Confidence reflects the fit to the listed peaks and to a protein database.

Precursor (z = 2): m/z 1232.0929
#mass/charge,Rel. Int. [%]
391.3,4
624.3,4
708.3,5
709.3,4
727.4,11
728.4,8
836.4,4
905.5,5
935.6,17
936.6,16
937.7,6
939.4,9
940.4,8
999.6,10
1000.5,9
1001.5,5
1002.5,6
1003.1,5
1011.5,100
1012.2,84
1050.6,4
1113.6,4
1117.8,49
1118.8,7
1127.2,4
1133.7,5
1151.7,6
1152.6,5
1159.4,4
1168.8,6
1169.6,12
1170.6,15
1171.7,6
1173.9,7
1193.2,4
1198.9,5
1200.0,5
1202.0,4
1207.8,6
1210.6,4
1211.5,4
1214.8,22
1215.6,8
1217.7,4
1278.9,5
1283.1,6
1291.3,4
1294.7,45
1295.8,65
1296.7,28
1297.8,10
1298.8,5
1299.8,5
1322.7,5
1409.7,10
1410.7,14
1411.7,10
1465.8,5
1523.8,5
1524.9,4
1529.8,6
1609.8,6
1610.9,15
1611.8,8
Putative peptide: ETPDPWQSLDPFDSLESKPFK, 0.90
Mods: none; Mass error: +2.9 ppm; Bonds covered: 7 of 20; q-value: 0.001; Protein match: Condensin-2 complex subunit H2 (NCAPH2, Q6IBW4); Location: 312-332; Taxon: Homo sapiens; Measured neutral mass: 2462.171 Da
Labelled peaks: y3 391.3; b6-18 708.3; b7-18 836.4; y8 935.6; y17(2+) 1011.5; y9 1050.6; b10-18 1151.7; b10 1169.6; y11 1294.7; y12 1409.7; y14 1609.8

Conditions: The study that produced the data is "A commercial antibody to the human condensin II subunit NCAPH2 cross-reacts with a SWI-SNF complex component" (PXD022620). The analysed material came from Homo sapiens. Experimental condition: extract: on-bead tryptic digest of immunoprecipitate; method: Orbitrap Fusion Lumos, 50 cm C18 column. Digested with trypsin. Fragmentation mode: CID. Fragment masses are of low resolution, good to about 0.5 m/z.